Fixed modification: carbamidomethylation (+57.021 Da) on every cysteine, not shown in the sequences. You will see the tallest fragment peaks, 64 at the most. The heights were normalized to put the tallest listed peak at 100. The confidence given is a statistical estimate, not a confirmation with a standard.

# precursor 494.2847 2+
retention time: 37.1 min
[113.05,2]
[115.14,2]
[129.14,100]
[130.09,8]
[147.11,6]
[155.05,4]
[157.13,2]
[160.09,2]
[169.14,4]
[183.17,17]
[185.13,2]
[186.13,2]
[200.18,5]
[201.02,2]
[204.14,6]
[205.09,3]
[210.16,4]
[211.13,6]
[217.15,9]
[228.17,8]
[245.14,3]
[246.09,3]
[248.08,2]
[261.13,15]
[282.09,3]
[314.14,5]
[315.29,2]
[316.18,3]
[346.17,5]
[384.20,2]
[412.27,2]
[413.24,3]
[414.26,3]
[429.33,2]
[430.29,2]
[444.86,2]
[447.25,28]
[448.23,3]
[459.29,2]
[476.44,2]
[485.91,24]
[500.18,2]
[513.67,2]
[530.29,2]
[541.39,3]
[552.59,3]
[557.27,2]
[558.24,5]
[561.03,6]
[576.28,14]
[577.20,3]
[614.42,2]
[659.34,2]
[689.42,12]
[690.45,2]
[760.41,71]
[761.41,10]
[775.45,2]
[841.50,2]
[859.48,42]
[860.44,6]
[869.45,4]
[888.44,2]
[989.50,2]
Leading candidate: KVAIEWGGK, firm, 99%
Modified residues: none; Calculated monoisotopic mass: 986.5549 Da; Explained intensity: 69%; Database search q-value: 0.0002; Source protein: Polyribonucleotide nucleotidyltransferase (pnp, A0A147J6L8); Protein positions: 6-14
What each peak is:
[113.05,2] n/a
[115.14,2] n/a
[129.14,100] y1-H2O
[130.09,8] n/a
[147.11,6] y1
[155.05,4] n/a
[157.13,2] n/a
[160.09,2] n/a
[169.14,4] n/a
[183.17,17] n/a
[185.13,2] n/a
[186.13,2] n/a
[200.18,5] a2
[201.02,2] n/a
[204.14,6] y2
[205.09,3] n/a
[210.16,4] b2-H2O
[211.13,6] b2-NH3
[217.15,9] n/a
[228.17,8] b2
[245.14,3] n/a
[246.09,3] n/a
[248.08,2] n/a
[261.13,15] y3
[282.09,3] b3-NH3
[314.14,5] n/a
[315.29,2] n/a
[316.18,3] n/a
[346.17,5] n/a
[384.20,2] n/a
[412.27,2] b4
[413.24,3] n/a
[414.26,3] n/a
[429.33,2] n/a
[430.29,2] n/a
[444.86,2] n/a
[447.25,28] y4
[448.23,3] y4 iso1
[459.29,2] n/a
[476.44,2] n/a
[485.91,24] n/a
[500.18,2] n/a
[513.67,2] n/a
[530.29,2] n/a
[541.39,3] b5
[552.59,3] n/a
[557.27,2] n/a
[558.24,5] y5-H2O
[561.03,6] n/a
[576.28,14] y5
[577.20,3] y5 iso1
[614.42,2] n/a
[659.34,2] n/a
[689.42,12] y6
[690.45,2] y6 iso1
[760.41,71] y7
[761.41,10] y7 iso1
[775.45,2] n/a
[841.50,2] n/a
[859.48,42] y8
[860.44,6] y8 iso1
[869.45,4] n/a
[888.44,2] n/a
[989.50,2] n/a

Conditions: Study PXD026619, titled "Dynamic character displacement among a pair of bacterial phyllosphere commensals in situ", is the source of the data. Organisms in this study: Rhizobium sp. Leaf68 and Sphingomonas sp. Leaf257. The peptides result from digestion with trypsin. Run on Orbitrap Fusion, fragmented with HCD. Fragment masses are of low resolution, good to about 0.5 m/z.